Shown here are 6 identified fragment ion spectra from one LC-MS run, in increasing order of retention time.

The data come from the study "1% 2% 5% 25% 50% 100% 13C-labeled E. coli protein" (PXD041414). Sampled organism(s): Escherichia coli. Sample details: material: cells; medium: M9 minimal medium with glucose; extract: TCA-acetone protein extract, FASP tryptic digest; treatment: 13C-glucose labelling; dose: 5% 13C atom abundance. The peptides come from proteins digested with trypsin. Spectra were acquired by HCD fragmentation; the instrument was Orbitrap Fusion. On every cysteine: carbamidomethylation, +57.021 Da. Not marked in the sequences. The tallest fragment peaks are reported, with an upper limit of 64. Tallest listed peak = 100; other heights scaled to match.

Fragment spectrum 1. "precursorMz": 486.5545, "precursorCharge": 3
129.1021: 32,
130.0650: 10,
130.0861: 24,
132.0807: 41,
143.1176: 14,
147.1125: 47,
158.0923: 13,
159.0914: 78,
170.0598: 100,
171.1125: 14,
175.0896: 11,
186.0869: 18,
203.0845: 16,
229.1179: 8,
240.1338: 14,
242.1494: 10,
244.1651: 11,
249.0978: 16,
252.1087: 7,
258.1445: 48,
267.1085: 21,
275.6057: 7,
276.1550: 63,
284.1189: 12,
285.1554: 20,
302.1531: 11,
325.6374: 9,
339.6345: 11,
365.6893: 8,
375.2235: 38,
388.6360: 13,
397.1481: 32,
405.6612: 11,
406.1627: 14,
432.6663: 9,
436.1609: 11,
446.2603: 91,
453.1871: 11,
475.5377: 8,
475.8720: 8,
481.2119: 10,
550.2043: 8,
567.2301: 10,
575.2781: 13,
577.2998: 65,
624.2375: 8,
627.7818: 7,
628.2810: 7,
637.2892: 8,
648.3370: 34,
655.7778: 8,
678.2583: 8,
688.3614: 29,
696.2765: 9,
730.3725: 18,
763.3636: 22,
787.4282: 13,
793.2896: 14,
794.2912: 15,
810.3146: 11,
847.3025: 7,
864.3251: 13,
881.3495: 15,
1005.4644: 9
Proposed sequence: WEHNQDAMAVEK
Est. probability: 0.99
Alternatives: none in contention
Formula: C62H92N18O21S
Explained intensity: 65%
Protein match: Transaldolase A (talA, P0A869)
Peak labels: 147.1125 = y1, 276.1550 = y2, 375.2235 = y3, 446.2603 = y4, 577.2998 = y5, 648.3370 = y6, 763.3636 = y7, 1005.4644 = y9, 453.1871 = b3, 567.2301 = b4, 284.1189 = b4++, 810.3146 = b6, 405.6612 = b6++, 881.3495 = b7, 129.1021 = y1-H2O, 130.0861 = y1-NH3, 258.1445 = y2-H2O, 550.2043 = b4-NH3, 275.6057 = b4-NH3++, 678.2583 = b5-NH3, 339.6345 = b5-NH3++, 793.2896 = b6-NH3, 397.1481 = b6-NH3++, 864.3251 = b7-NH3, 432.6663 = b7-NH3++, 143.1176 = AV-CO internal, 171.1125 = AV internal, 175.0896 = AM-CO internal, 203.0845 = AM internal, 229.1179 = VE internal, 249.0978 = EH-H2O internal, 252.1087 = HN internal, 267.1085 = EH internal, 302.1531 = MAV internal, 159.0914 = imm. W

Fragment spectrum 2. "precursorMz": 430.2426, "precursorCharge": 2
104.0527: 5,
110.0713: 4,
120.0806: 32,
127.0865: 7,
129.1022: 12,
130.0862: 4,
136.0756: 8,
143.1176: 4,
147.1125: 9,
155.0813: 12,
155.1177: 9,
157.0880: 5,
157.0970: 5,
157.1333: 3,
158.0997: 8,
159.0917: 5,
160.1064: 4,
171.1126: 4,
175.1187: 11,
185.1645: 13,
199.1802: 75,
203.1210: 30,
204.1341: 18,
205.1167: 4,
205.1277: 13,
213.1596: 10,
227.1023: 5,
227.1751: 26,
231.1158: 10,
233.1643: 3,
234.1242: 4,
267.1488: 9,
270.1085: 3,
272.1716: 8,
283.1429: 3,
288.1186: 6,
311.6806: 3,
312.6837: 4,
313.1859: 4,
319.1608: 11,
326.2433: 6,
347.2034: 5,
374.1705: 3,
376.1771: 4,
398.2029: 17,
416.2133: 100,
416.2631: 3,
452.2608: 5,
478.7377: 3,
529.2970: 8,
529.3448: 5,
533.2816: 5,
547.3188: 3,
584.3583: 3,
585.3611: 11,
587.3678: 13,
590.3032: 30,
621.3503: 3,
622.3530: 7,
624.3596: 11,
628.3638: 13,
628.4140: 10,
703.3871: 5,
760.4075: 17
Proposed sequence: VGIGWTAR
Est. probability: 0.90
Alternatives: none in contention
Formula: C39H62N12O10
Explained intensity: 13%
Protein match: Aldehyde reductase Ahr (ahr, P27250)
Peak labels: 175.1187 = y1, 347.2034 = y3, 533.2816 = y4, 590.3032 = y5, 703.3871 = y6, 760.4075 = y7, 157.0970 = b2, 129.1022 = a2, 159.0917 = imm. W

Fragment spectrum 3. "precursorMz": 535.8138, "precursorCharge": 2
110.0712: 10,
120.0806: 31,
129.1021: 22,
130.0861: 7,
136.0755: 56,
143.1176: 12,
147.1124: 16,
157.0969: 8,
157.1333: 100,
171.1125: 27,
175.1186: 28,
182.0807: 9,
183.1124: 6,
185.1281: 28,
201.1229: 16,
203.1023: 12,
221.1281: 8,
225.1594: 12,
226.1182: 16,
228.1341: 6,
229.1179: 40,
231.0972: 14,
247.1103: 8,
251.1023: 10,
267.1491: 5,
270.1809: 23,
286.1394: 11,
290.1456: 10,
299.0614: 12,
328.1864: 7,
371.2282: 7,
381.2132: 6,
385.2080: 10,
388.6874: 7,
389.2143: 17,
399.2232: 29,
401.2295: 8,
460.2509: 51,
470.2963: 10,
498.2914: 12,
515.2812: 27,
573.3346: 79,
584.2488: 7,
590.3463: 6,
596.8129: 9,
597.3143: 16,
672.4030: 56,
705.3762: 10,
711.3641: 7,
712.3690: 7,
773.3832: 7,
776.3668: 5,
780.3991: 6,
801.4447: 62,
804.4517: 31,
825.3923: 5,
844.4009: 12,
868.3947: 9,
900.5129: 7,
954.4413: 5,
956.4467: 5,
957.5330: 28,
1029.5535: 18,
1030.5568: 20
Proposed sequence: LGVEVIAVDR
Est. probability: 0.99
Alternatives: none in contention
Formula: C47H83N13O15
Explained intensity: 43%
Protein match: Formate-dependent phosphoribosylglycinamide formyltransferase (purT, Q8XCJ9)
Peak labels: 175.1186 = y1, 290.1456 = y2, 389.2143 = y3, 460.2509 = y4, 573.3346 = y5, 672.4030 = y6, 801.4447 = y7, 401.2295 = y7++, 900.5129 = y8, 957.5330 = y9, 171.1125 = b2, 270.1809 = b3, 399.2232 = b4, 498.2914 = b5, 381.2132 = b4-H2O, 143.1176 = a2, 371.2282 = a4, 470.2963 = a5, 286.1394 = GVE internal, 328.1864 = VEV internal, 385.2080 = GVEV internal

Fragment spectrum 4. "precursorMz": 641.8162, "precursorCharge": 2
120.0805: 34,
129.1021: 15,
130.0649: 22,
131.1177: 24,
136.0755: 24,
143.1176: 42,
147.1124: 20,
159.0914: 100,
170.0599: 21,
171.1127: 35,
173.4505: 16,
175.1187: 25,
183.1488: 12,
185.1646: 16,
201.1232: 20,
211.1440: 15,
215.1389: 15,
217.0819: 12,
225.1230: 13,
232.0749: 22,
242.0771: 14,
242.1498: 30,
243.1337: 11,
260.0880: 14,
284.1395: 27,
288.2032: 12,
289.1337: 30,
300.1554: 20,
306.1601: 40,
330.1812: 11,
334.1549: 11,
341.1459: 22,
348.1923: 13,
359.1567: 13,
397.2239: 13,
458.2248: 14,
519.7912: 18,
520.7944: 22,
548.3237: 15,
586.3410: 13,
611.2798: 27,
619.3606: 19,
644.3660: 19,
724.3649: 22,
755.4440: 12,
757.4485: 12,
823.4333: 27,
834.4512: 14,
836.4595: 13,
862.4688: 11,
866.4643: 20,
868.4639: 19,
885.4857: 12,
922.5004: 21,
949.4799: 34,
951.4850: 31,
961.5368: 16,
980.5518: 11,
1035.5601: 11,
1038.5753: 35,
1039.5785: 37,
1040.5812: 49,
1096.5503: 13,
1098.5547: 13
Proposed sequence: WFDSQALM[+15.9949]LR
Est. probability: 0.99
Alternatives: none in contention
Formula: C58H87N15O16S
Explained intensity: 24%
Protein match: Argininosuccinate synthase (argG, Q8X9M0)
Peak labels: 175.1187 = y1, 288.2032 = y2, 548.3237 = y4, 619.3606 = y5, 834.4512 = y7, 949.4799 = y8, 1096.5503 = y9, 334.1549 = b2, 885.4857 = y8-CH4SO, 306.1601 = a2, 120.0805 = imm. F, 159.0914 = imm. W

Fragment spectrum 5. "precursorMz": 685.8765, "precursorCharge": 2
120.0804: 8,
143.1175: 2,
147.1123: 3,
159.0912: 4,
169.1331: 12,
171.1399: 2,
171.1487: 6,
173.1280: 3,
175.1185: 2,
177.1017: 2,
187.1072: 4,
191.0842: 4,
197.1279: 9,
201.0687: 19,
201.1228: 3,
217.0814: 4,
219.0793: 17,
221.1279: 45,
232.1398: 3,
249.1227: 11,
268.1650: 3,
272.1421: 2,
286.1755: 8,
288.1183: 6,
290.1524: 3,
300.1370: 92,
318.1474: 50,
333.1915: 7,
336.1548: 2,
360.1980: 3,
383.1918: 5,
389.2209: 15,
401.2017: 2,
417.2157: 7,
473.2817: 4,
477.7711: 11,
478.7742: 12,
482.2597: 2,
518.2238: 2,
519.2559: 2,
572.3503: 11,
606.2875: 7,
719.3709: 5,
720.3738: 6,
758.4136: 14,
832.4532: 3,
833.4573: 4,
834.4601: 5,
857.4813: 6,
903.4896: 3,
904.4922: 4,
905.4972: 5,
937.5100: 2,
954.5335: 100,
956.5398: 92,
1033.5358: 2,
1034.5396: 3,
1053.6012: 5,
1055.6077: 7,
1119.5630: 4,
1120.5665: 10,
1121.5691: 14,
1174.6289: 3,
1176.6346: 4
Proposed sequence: MSVVPVADVLQGR
Est. probability: 0.99
Alternatives: none in contention
Formula: C59H103N17O18S
Explained intensity: 57%
Protein match: Asparagine--tRNA ligase (asnS, P58694)
Peak labels: 175.1185 = y1, 232.1398 = y2, 360.1980 = y3, 473.2817 = y4, 572.3503 = y5, 758.4136 = y7, 857.4813 = y8, 954.5335 = y9, 477.7711 = y9++, 1053.6012 = y10, 219.0793 = b2, 318.1474 = b3, 417.2157 = b4, 937.5100 = y9-NH3, 201.0687 = b2-H2O, 300.1370 = b3-H2O, 191.0842 = a2, 290.1524 = a3, 389.2209 = a4, 169.1331 = VP-CO internal, 187.1072 = SV internal, 197.1279 = VP internal, 268.1650 = PVA internal, 286.1755 = SVV internal, 383.1918 = PVAD internal, 482.2597 = PVADV internal
Likely interfering peptide: TFSEAIISGEWK/2 at m/z 684.34, with 147.1123 = y1, 249.1227 = b2, 333.1915 = y2, 336.1548 = b3, 519.2559 = y4, 606.2875 = y5, 719.3709 = y6, 832.4532 = y7, 903.4896 = y8, 1119.5630 = y10

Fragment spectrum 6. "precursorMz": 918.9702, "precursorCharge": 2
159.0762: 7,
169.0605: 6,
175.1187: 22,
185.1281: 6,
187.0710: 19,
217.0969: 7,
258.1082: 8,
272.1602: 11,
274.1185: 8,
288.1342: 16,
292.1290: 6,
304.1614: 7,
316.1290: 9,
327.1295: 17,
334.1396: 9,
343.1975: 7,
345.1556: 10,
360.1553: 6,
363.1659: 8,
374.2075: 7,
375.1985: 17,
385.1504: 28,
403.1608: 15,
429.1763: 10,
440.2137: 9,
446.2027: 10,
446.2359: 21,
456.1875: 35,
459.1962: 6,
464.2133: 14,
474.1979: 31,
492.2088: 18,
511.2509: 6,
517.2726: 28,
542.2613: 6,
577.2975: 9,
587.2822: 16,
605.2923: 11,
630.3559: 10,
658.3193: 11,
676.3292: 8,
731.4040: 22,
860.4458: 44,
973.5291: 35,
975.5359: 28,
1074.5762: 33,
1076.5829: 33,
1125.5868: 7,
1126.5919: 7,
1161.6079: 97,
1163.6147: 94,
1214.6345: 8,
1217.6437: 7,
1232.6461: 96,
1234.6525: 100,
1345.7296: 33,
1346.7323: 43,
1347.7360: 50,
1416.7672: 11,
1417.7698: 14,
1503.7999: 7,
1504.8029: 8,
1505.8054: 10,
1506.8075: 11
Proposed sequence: EGFSALASTIETLAAAER
Est. probability: 0.99
Alternatives: none in contention
Formula: C79H129N21O29
Explained intensity: 65%
Protein match: Histidinol dehydrogenase (hisD, P06988)
Peak labels: 175.1187 = y1, 304.1614 = y2, 375.1985 = y3, 446.2359 = y4, 517.2726 = y5, 630.3559 = y6, 731.4040 = y7, 860.4458 = y8, 973.5291 = y9, 1074.5762 = y10, 1161.6079 = y11, 1232.6461 = y12, 1345.7296 = y13, 1416.7672 = y14, 1503.7999 = y15, 187.0710 = b2, 334.1396 = b3, 492.2088 = b5, 605.2923 = b6, 676.3292 = b7, 1214.6345 = y12-H2O, 169.0605 = b2-H2O, 316.1290 = b3-H2O, 403.1608 = b4-H2O, 474.1979 = b5-H2O, 587.2822 = b6-H2O, 658.3193 = b7-H2O, 159.0762 = a2, 464.2133 = a5, 577.2975 = a6, 185.1281 = AL internal, 272.1602 = SAL internal, 274.1185 = GFS-H2O internal, 292.1290 = GFS internal, 343.1975 = SALA internal, 363.1659 = GFSA internal, 1346.7323 = y13 isotope, 1347.7360 = y13 2nd isotope, 1417.7698 = y14 isotope, 1504.8029 = y15 isotope, 1505.8054 = y15 2nd isotope, 1506.8075 = y15 3rd isotope